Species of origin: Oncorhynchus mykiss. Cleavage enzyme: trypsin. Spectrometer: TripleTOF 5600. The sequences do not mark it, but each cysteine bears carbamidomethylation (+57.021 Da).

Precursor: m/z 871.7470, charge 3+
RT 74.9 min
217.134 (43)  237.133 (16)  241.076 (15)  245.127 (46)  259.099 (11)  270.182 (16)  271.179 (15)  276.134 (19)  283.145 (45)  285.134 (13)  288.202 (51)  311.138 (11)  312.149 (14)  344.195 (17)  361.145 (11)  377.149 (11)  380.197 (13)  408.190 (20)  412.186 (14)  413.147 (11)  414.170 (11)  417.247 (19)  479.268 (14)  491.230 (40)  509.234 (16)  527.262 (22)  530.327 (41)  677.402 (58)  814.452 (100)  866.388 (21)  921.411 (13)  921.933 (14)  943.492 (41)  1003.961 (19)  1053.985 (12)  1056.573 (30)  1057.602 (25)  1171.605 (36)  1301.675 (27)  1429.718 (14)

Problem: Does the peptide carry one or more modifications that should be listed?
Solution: No, there is none to report.

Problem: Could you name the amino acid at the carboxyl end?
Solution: Arginine, written R.

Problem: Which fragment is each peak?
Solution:
| m/z | ion |
|---|---|
| 217.134 | PF-28 internal |
| 245.127 | PF internal |
| 271.179 | y2-17 |
| 276.134 | FQ internal |
| 283.145 | FY-28 internal |
| 285.134 | HF internal |
| 288.202 | y2 |
| 311.138 | FY internal |
| 344.195 | b3 |
| 408.190 | PFY internal |
| 412.186 | FYT internal |
| 417.247 | y3 |
| 509.234 | PFYT internal |
| 527.262 | LEHF internal |
| 530.327 | y4 |
| 677.402 | y5 |
| 814.452 | y6 |
| 921.411 | y15-17^2+ |
| 943.492 | y7 |
| 1053.985 | y17^2+ |
| 1056.573 | y8 |
| 1171.605 | y9 |

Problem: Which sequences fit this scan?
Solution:
- VPFYTFQGDEEEDLEHFLELR (0.99)

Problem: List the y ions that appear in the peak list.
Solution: y2, y3, y4, y5, y6, y7, y8, y9 and y17.

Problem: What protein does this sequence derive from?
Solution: Nucleoplasmin core domain-containing protein (npm3, A0A060XE43), residues 36 to 56.